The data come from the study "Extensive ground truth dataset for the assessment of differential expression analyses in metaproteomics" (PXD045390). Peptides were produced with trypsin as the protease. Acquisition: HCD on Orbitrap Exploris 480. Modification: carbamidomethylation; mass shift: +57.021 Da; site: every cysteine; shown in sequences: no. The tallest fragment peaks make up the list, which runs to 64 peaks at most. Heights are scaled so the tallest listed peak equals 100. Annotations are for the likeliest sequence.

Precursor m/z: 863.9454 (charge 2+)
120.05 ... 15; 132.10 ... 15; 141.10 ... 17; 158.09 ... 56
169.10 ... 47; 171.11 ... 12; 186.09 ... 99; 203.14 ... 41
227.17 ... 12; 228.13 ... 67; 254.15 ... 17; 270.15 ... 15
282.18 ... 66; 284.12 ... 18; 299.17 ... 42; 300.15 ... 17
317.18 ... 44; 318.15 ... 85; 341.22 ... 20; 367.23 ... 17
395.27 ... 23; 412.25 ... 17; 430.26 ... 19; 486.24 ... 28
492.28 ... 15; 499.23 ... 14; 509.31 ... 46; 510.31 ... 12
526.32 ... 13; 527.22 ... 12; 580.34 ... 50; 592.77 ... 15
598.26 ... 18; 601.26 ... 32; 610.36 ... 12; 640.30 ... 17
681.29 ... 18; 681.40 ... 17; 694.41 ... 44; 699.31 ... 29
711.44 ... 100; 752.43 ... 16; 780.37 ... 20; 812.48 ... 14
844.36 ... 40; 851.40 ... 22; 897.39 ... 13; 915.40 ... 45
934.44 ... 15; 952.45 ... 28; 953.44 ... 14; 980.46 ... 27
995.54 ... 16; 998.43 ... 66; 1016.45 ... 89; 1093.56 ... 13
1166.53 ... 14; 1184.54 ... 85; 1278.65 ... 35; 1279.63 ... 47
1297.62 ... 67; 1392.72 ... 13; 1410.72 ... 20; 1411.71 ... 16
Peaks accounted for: y1 +L = 132.10, y2 +A = 203.14, y3 +N = 317.18, y4 +L = 430.26, y7 +PAL = 711.44, y8 +T = 812.48, b2 +LG = 171.11, b3 +M[+15.9949] = 318.15, b5 +PA = 486.24, b6 +D = 601.26, b8 +GW = 844.36, b9 +A = 915.40, b10 +T = 1016.45, b12 +PA = 1184.54, b13 +L = 1297.62, y3-18 = 299.17, y4-18 = 412.25, y5-17 = 526.32, y7-17 = 694.41, b3-64 = 254.15, b8-64 = 780.37, b9-64 = 851.40, b9-18 = 897.39, b10-64 = 952.45, b10-18 = 998.43, b12-18 = 1166.53, int(PA-28) = 141.10, int(NA-28) = 158.09, int(PA) = 169.10, int(NA) = 186.09, int(LL) = 227.17, int(LN) = 228.13, int(ATP) = 270.15, int(PAL) = 282.18, int(PAD) = 284.12, int(LLN) = 341.22, int(PALLN) = 509.31, int(PADGW) = 527.22, int(PALLNA) = 580.34, int(PADGWA) = 598.26
Shortlist:
  LGM[+15.9949]PADGWATPALLNAL (confident, 99%)
Elemental formula: C78H123N19O23S | Mass error: +0.1 ppm | Explained intensity: 77% | Backbone bonds with an ion: 12 of 16 | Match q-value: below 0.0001 | Precursor neutral mass: 1725.876 Da | Order not shown by the fragments: L1-G2, P4-A5, G7-W8, P11-A12